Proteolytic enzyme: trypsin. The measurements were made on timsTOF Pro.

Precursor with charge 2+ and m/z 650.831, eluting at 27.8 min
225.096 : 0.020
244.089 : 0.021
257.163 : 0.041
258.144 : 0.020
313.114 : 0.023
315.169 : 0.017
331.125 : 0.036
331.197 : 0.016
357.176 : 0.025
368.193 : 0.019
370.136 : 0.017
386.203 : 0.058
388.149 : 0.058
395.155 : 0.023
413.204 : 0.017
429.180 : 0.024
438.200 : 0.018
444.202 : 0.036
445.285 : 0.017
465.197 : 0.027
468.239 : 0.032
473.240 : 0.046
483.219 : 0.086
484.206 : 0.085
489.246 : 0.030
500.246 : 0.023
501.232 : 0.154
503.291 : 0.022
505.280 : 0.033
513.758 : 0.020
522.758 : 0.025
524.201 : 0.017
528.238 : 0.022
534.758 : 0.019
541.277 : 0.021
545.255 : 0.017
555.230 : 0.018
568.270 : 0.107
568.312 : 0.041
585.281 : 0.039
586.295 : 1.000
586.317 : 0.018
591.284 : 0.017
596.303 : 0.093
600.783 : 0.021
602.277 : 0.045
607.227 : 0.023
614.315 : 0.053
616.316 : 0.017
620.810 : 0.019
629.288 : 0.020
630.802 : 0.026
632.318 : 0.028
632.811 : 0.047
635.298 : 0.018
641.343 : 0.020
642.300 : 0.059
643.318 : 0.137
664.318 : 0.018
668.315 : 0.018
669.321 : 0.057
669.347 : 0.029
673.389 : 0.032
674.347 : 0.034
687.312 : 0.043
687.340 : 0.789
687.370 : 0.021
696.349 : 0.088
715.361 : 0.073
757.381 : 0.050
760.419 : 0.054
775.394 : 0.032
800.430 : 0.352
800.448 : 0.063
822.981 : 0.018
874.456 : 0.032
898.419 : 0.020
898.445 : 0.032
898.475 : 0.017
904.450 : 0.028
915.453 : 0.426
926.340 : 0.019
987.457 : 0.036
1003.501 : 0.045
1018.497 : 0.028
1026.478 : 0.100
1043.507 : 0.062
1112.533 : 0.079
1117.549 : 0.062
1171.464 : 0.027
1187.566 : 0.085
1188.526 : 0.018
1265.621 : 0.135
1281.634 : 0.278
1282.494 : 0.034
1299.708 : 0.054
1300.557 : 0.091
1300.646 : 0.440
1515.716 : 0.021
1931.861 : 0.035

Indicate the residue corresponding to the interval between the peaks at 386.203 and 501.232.
The match is aspartate (D): gap 115.029, residue mass 115.027.

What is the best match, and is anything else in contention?
LGSQDLTPNEAR (high)

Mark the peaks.
258.144 (b3+), 313.114 (SQD-H2O internal), 331.125 (SQD internal), 357.176 (QDL internal), 368.193 (b4-H2O+), 386.203 (b4+), 388.149 (GSQD internal), 483.219 (b5-H2O+), 484.206 (b5-NH3+), 489.246 (y4+), 501.232 (b5+), 585.281 (y11-H2O++), 586.295 (y5+), 586.317 (a6+), 596.303 (b6-H2O+), 614.315 (b6+), 687.340 (y6+), 687.370 (a7+), 715.361 (b7+), 800.430 (y7+), 898.419 (y8-NH3+), 915.453 (y8+), 1026.478 (y9-NH3+), 1043.507 (y9+), 1112.533 (y10-H2O+), 1187.566 (y11+), 1300.646 (parent+)